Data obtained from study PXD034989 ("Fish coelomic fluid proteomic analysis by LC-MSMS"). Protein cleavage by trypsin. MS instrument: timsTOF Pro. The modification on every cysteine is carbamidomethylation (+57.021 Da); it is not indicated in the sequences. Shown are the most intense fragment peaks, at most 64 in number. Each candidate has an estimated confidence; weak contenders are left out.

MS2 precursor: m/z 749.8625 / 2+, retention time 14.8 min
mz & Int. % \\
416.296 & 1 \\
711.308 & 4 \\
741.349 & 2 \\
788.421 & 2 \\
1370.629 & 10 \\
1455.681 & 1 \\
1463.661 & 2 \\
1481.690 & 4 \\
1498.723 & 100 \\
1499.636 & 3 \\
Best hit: FREYDNEELRK - low, 60%; alternatively other - low, 40%
Precursor neutral mass: 1497.710 Da
Identified fragments: y3 = 416.30 | b5 = 711.31 | prec-NH3++ = 741.35 | y6 = 788.42 | prec = 1498.72